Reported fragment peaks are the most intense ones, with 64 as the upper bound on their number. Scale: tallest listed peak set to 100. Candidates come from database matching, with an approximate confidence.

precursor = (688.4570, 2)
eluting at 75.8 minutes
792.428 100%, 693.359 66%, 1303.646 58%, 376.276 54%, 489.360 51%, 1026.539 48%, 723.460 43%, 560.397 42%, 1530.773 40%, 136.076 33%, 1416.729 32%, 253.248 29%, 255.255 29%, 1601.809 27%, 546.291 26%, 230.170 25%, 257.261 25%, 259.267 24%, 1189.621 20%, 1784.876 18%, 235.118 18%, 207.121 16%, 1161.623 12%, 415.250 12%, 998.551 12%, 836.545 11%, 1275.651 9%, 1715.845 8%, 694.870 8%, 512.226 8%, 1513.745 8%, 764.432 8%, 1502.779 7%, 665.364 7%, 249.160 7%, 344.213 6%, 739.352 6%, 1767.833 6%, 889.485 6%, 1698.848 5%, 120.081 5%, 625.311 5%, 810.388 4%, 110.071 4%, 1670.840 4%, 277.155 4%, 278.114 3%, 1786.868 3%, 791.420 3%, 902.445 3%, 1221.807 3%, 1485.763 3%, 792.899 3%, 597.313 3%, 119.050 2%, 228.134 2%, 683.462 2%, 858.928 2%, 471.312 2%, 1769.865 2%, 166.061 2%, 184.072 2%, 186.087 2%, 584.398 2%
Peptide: [TMT6plex]-LQLVLFGK[TMT6plex]
Confidence: probable
Other candidates: none close
Modified residues: a TMT 6/10/11-plex tag on the N-terminus and a TMT 6/10/11-plex tag on K8
Chemical formula: C61[13C]8H116N12[15N]2O14
Intensity explained: 9%
From protein: ADP/ATP translocase (KIW84_073782, A0A9D4ZZ34)
Protein positions: 357-364
Residues the ladder does not order: L1-Q2, L5-G7
Peak identities:
ion	m/z
y1	376.276
tag ion	230.170
immonium F	120.081
b4	683.462
b2	471.312
b3	584.398
Apparently also in the isolation window: [TMT6plex]-NAMFVPHYNLNANSIIYALK[TMT6plex], 4+, precursor 688.63. Ions: b2 415.250, y2 489.360, b3 546.291, y3 560.397, b4 693.359, y4 723.460, b5 792.428, y5 836.545, b6 889.485, b7 1026.539, b9 1303.646, b10 1416.729, b11 1530.773, b12 1601.809, b13 1715.845

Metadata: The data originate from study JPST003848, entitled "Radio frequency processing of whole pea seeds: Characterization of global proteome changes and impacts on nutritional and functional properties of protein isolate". The sample under study is from Lathyrus oleraceus subsp. oleraceus. Sample details: material: seed protein isolate. Digestion enzyme: trypsin. What were the spectra measured on? Q Exactive.